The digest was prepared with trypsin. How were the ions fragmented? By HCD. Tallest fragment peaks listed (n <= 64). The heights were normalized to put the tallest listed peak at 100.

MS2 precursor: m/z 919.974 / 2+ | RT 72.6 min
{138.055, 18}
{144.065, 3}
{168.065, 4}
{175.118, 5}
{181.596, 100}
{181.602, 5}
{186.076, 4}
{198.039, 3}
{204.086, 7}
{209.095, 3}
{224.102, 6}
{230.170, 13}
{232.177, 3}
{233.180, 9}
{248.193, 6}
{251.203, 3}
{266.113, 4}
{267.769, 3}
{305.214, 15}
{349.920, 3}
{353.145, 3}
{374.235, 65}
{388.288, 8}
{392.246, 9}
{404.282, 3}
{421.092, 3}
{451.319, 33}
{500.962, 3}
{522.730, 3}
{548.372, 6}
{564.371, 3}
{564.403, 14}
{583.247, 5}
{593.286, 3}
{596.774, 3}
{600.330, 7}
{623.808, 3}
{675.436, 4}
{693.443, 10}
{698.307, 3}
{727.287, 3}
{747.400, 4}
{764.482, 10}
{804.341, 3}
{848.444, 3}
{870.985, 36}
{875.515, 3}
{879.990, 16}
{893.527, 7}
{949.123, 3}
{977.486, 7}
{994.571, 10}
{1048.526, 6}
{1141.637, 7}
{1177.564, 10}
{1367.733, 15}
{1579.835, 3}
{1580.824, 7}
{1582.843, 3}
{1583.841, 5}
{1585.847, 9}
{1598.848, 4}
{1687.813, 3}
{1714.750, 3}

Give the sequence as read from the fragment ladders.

The neutral mass is 1837.933 Da for the 2+ precursor at m/z 919.974.

Series: y; read from: C-terminus; start: water plus a proton (19.018):
y1 451.319: +432.301 = K(+304.21)
y2 564.403: +113.084 = L/I
y3 693.443: +129.040 = E
y4 764.482: +71.039 = A
y5 893.527: +129.045 = E
y6 994.571: +101.044 = T
y7 1141.637: +147.066 = F
y9 1367.733: +226.096 = a gap consistent with E + P
Remaining mass between the last y ion and MH+: 471.21 = S(+79.97) with the terminal +304.21

From these steps alone: (tmtpro)-S(ph)<gap 226.096>FTEAELK(tmtpro). Mass does not tell L from I, so L stands for either.

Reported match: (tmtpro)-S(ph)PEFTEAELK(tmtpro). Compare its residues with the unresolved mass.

PE accounts for the 226.096 gap (calc. 226.095).
Whole peptide: calculated 1837.936 Da, measured 1837.933.

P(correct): 99%
Fragment matches: 870.985 (parent-H3PO4²⁺), 451.319 (y1), 1367.733 (y9), 305.214 (whole tag), 564.403 (y2), 693.443 (y3), 1177.564 (b8-H3PO4), 764.482 (y4), 994.571 (y6), 977.486 (b6-H3PO4), 1141.637 (y7), 893.527 (y5), 600.330 (b3-H3PO4), 1048.526 (b7-H3PO4), 675.436 (y3-H2O), 747.400 (b4-H3PO4), 698.307 (b3), 848.444 (b5-H3PO4), 875.515 (y5-H2O)